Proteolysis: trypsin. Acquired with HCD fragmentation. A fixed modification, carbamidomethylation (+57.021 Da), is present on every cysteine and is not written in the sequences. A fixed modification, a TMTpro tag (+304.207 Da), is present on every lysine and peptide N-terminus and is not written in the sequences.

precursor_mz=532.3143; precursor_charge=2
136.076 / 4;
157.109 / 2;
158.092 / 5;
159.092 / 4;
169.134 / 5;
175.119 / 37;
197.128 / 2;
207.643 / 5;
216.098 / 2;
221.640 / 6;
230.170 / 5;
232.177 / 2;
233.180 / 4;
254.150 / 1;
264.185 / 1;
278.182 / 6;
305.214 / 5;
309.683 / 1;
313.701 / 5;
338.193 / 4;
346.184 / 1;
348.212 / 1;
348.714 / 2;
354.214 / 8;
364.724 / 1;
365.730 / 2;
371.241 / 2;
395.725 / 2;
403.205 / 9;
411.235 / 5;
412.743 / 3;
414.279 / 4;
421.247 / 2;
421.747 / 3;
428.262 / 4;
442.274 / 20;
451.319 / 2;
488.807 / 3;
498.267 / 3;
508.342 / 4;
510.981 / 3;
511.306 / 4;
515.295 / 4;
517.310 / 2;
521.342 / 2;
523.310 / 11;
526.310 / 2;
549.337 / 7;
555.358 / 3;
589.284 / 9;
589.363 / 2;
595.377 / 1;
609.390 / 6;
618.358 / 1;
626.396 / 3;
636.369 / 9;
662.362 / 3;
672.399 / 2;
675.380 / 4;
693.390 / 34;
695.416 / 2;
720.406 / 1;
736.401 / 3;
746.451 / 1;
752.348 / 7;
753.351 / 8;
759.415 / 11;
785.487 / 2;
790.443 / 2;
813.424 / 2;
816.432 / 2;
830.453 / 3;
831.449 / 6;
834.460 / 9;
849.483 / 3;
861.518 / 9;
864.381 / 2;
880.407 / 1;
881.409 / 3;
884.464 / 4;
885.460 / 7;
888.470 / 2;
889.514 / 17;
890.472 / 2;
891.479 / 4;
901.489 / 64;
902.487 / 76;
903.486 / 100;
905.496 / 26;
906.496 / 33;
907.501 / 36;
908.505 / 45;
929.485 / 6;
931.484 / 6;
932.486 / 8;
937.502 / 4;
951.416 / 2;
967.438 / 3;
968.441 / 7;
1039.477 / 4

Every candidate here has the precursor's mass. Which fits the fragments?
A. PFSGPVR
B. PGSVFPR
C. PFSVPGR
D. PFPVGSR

Option A. Totals of matched b and y ions: 10 for A, 3 for B, 7 for C and 5 for D.

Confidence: 0.99
Explained peaks:
y1-H2O: 157.11
y1-NH3: 158.09
y1: 175.12
whole tag: 305.21
y3-NH3: 354.21
y3: 371.24
y4-NH3: 411.24
y4: 428.26
y5-NH3: 498.27
y5: 515.30
a2: 521.34
precursor-H2O²⁺: 523.31
b2: 549.34
b3-H2O: 618.36
b3: 636.37
y6: 662.36
b4-H2O: 675.38
b4: 693.39
b5: 790.44
a6: 861.52
b6: 889.51